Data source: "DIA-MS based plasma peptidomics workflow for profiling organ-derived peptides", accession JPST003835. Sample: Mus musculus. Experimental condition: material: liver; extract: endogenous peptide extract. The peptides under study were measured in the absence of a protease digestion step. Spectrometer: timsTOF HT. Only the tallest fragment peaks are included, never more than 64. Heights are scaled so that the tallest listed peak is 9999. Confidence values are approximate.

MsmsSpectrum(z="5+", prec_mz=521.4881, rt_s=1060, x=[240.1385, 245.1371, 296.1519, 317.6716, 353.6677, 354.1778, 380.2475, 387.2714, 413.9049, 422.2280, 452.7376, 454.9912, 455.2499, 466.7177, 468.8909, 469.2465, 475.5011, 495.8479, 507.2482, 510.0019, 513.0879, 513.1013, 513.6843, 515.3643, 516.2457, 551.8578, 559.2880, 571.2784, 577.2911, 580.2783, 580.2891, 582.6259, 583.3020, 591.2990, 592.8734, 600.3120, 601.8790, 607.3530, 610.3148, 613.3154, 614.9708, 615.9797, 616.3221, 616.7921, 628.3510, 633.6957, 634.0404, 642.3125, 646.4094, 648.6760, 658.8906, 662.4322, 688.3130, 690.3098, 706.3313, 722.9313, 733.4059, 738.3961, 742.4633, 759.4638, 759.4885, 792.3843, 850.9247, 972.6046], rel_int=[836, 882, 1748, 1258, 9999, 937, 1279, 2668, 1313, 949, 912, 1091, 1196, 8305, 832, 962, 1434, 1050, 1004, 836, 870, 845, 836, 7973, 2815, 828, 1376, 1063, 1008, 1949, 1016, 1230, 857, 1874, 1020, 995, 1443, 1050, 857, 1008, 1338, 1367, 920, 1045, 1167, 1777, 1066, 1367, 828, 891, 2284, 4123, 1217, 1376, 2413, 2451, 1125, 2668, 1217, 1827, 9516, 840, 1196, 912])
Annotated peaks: 387.2714 -> y3 +IVR, 515.3643 -> y4 +K, 662.4322 -> y5 +F, 759.4885 -> y6 +P, 380.2475 -> y6++, 972.6046 -> y8 +NV, 658.8906 -> y11++ +DTK, 722.9313 -> y12++ +K, 591.2990 -> b4, 296.1519 -> b4++, 706.3313 -> b5 +D, 353.6677 -> b5++, 466.7177 -> b7++ +PE, 516.2457 -> b8++ +V, 580.2783 -> b9++ +Q, 582.6259 -> b14+++, 742.4633 -> y6-NH3, 688.3130 -> b5-H2O, 507.2482 -> b8-H2O++, 571.2784 -> b9-H2O++
Sequence: RRYDDPEVQKDTKNVPFKIVR (prob. 99%)
Modifications: none
Chemical formula: C115H187N35O34
Calculated mass: 2602.3980 Da
Precursor mass error: +2.4 ppm
Explained intensity: 57%
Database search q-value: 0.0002
Protein: Stress-70 protein, mitochondrial (Hspa9, P38647)
Position in protein: 126-146
Taxon: Mus musculus
Order not fixed by the main ion series: R1-D4, P6-E7, D11-K13, I19-R21